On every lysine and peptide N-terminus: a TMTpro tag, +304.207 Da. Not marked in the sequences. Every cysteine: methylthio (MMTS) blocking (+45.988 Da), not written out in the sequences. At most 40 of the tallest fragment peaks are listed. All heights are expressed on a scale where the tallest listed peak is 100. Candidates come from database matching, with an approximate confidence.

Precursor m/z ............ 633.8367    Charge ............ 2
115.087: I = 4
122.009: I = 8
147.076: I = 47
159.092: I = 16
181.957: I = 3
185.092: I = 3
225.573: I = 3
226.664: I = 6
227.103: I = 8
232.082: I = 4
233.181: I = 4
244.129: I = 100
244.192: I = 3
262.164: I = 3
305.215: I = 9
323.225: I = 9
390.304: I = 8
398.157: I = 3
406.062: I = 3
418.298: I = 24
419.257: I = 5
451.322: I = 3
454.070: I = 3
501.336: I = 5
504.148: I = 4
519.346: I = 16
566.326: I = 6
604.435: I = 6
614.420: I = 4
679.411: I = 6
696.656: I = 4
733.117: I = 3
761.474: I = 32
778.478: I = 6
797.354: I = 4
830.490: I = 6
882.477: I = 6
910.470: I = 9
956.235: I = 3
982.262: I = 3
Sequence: ITLECLPQ
Confidence in the match: confident, 99%
Chemical formula: C49[13C]7H96N10[15N]2O16S2
Calculated monoisotopic mass: 1265.6684 Da
Precursor mass error: -7.6 ppm
Share of listed intensity explained: 68%
Backbone bonds with an ion: 6 of 7
Organism: Homo sapiens
Residues the ladder does not order: L3-E4
Fragment matches: [(244.129, "y2"), (147.076, "y1"), (761.474, "b4"), (418.298, "b1"), (519.346, "b2"), (305.215, "intact tag"), (910.470, "b5"), (390.304, "a1"), (227.103, "y2-NH3"), (882.477, "a5"), (604.435, "a3"), (501.336, "b2-H2O"), (614.420, "b3-H2O")]

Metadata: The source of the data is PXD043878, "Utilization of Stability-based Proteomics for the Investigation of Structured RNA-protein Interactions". Organism(s): Homo sapiens. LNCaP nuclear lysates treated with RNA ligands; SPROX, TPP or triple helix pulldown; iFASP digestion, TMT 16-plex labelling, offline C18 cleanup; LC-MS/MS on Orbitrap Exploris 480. Conditions of this sample: strain: LNCaP; material: nuclear lysate. The proteins were cleaved with trypsin. The spectra come from Orbitrap Exploris 480, and fragmentation was by HCD.